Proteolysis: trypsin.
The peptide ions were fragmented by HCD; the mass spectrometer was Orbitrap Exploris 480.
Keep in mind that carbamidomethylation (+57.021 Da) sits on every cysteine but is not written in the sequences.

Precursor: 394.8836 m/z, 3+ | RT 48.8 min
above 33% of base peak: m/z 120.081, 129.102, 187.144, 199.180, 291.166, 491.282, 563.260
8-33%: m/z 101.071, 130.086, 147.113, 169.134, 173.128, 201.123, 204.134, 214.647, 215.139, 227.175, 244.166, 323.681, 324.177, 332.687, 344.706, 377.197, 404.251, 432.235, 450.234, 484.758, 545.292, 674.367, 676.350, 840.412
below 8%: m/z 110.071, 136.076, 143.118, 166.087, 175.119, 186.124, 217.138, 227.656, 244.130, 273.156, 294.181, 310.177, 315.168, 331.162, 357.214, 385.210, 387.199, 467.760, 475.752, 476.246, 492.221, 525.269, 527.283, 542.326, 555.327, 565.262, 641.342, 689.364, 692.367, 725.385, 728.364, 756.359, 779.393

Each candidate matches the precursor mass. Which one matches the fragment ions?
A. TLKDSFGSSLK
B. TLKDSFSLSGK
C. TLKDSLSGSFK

(B)

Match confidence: near certain
Ions assigned: {"y1 +K": 147.113, "y2 +G": 204.134, "y3 +S": 291.166, "y4 +L": 404.251, "y5 +S": 491.282, "y7 +SF": 725.385, "y8 +D": 840.412, "y9²⁺ +K": 484.758, "b2 +TL": 215.139, "b5 +KDS": 545.292, "b6 +F": 692.367, "b7 +S": 779.393, "y1-H2O": 129.102, "y1-NH3": 130.086, "y2-H2O": 186.124, "y3-H2O": 273.156, "y9-H2O²⁺": 475.752, "y9-NH3²⁺": 476.246, "b5-H2O": 527.283, "a2": 187.144, "internal SL-CO": 173.128, "internal SL": 201.123, "internal KD": 244.130, "internal KDS": 331.162, "internal LKD": 357.214, "imm. F": 120.081}